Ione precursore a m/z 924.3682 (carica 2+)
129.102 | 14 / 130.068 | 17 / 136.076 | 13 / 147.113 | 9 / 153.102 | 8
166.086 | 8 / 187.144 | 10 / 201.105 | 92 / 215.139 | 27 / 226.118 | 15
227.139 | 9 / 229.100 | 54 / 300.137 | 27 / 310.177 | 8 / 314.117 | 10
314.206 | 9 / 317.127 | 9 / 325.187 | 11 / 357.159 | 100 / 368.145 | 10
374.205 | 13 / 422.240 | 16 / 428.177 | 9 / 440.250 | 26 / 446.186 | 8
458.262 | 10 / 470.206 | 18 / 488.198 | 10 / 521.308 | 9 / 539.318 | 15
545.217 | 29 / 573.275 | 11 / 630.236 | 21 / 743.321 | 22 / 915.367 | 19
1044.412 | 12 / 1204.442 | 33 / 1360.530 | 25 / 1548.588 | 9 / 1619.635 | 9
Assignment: (+26)-AMAGMGVC(cam)EGDLC(cam)C(cam)YK
Assignment confidence: 0.90
Not ruled out: n/a
Calculated mass: 1846.7181 Da; Mass error: +2.1 ppm; Share of listed intensity explained: 68%; Bond coverage: 13 of 15; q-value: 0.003; Observed mass: 1846.722 Da; Residues the ladder does not order: A1-M2, G10-D11
Peaks accounted for:
129.102	y1-H2O
136.076	immonium Y
147.113	y1
201.105	a2
229.100	b2
300.137	b3
310.177	y2
317.127	int GVC(cam)
357.159	b4
470.206	y3
488.198	b5
545.217	b6
630.236	y4
743.321	y5
915.367	y7
1044.412	y8
1204.442	y9
1360.530	y11
1548.588	y13
1619.635	y14

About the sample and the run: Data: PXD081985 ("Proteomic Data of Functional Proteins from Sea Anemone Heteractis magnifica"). The sample: organism: Heteractis magnifica; material: tentacle tissue. The enzyme used for digestion was trypsin. Acquisition: HCD on Q Exactive.